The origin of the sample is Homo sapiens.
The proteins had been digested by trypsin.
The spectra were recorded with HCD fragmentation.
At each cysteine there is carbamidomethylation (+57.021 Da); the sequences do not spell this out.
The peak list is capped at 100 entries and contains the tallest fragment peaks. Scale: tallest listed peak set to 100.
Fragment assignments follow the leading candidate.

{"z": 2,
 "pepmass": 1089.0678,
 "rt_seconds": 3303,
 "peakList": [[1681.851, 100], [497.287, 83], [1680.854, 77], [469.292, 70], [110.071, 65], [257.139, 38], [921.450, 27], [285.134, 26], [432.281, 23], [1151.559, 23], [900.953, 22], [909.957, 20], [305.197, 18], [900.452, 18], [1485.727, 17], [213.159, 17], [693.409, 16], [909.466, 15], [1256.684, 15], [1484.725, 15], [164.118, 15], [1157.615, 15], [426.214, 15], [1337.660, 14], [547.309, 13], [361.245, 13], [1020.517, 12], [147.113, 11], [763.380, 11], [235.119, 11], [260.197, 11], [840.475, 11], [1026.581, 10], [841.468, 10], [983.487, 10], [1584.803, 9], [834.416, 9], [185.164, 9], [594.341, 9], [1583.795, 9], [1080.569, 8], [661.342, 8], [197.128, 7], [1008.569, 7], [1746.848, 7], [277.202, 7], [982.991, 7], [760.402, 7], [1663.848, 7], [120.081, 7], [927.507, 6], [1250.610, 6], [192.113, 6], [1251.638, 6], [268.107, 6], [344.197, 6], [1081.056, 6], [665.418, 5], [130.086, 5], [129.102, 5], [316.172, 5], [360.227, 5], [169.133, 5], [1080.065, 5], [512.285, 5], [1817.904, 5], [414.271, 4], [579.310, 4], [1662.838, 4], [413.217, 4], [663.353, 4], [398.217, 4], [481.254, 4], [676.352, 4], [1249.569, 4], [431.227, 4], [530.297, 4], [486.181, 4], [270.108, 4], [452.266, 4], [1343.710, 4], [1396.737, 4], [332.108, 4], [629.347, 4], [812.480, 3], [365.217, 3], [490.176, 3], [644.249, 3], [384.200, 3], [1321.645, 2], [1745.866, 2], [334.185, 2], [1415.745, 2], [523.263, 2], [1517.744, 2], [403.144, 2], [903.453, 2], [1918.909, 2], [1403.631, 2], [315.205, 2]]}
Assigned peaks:
- y1 +K, 147.113
- y2 +I, 260.197
- y3 +T, 361.245
- y4 +A, 432.281
- y5 +D, 547.309
- y6 +E, 676.352
- y7 +S, 763.380
- y8 +A, 834.416
- y9 +S, 921.450
- y10 +V, 1020.517
- y11 +M, 1151.559
- y13 +SV, 1337.660
- y14 +F, 1484.725
- y15 +V, 1583.795
- y16 +P, 1680.854
- y17 +H, 1817.904
- y17²⁺, 909.466
- y18²⁺ +F, 982.991
- b2 +VI, 213.159
- b3 +F, 360.227
- b4 +H, 497.287
- b5 +P, 594.341
- b6 +V, 693.409
- b7 +F, 840.475
- b8 +S, 927.507
- b9 +V, 1026.581
- b10 +M, 1157.615
- b10²⁺, 579.310
- b11 +V, 1256.684
- b12 +S, 1343.710
- b16, 1745.866
- y1-H2O, 129.102
- y1-NH3, 130.086
- y4-H2O, 414.271
- y16-H2O, 1662.838
- y17-H2O²⁺, 900.452
- y17-NH3²⁺, 900.953
- b9-H2O, 1008.569
- b12-H2O²⁺, 663.353
- b13-H2O, 1396.737
- a2, 185.164
- a4, 469.292
- a7, 812.480
- p-H2O²⁺, 1080.065
- PV-CO internal, 169.133
- PV internal, 197.128
- HP internal, 235.119
- FH-CO internal, 257.139
- FH internal, 285.134
- SED internal, 332.108
- HPV internal, 334.185
- PVF internal, 344.197
- IFH internal, 398.217
- ASED internal, 403.144
- PVFS internal, 431.227
- FHPV internal, 481.254
- PVFSV internal, 530.297
- H immonium, 110.071
- F immonium, 120.081
- y18²⁺ isotope, 983.487
- p-H2O²⁺ isotope, 1080.569
- y14 isotope, 1485.727
- y15 isotope, 1584.803
- y16-H2O isotope, 1663.848
- y16 isotope, 1681.851
Peptide: VIFHPVFSVMVSASEDATIK (99%)
Chemical formula: C100H157N23O29S
Calculated mass: 2176.1238 Da
Error: -1.3 ppm
Backbone bonds with an ion: 18 of 19
Source protein: Platelet-activating factor acetylhydrolase IB subunit beta (PAFAH1B1, P43034)
Organism: Homo sapiens
Observed mass: 2176.121 Da
Order not shown by the fragments: V1-I2